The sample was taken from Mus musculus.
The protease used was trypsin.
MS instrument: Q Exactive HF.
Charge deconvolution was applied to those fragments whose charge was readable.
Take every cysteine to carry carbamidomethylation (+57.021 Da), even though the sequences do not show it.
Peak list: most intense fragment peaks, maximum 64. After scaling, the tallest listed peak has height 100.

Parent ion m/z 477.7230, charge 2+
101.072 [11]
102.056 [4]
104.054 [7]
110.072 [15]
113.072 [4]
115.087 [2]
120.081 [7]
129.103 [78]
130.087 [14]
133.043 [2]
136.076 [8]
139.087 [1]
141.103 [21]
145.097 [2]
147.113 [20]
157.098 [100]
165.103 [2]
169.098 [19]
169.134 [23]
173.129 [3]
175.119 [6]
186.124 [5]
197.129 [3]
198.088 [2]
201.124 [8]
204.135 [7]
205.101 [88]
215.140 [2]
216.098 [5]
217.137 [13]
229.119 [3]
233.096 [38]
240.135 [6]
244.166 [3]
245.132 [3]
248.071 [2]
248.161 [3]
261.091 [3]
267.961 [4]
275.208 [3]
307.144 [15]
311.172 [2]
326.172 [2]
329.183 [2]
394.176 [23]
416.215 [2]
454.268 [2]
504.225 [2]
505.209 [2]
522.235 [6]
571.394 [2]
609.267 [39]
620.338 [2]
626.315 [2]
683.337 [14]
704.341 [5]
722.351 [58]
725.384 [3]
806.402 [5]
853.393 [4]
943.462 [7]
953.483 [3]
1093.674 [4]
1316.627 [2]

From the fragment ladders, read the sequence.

A neutral mass of 953.431 Da follows from the precursor at m/z 477.7230 with charge 2+.

y ladder as read from the C-terminus, with water plus a proton (19.018) as the base:
y1 147.113: +128.095 = K
y2 307.144: +160.031 = C(+57.02)
y3 394.176: +87.032 = S
y4 522.235: +128.059 = Q
y5 609.267: +87.032 = S
y6 722.351: +113.084 = L/I
y7 853.393: +131.042 = M
Subtracting the last y ion from MH+: 101.05 = T

The peptide in the match is TMLSQSCK, at 953.431 Da by calculation. The ladders do not distinguish L from I.

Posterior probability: 99%
Peak annotations:
101.072 → imm(Q)
104.054 → imm(M)
129.103 → y1-H2O
130.087 → y1-NH3
133.043 → imm(C(cam))
147.113 → y1
173.129 → LS-CO internal
198.088 → SQ-H2O internal
201.124 → LS internal
205.101 → a2
216.098 → SQ internal
217.137 → ML-CO internal
233.096 → b2
245.132 → ML internal
248.071 → SC internal
307.144 → y2
311.172 → LSQ-H2O internal
329.183 → LSQ internal
394.176 → y3
416.215 → LSQS internal
504.225 → y4-H2O
505.209 → y4-NH3
522.235 → y4
609.267 → y5
704.341 → y6-H2O
722.351 → y6
853.393 → y7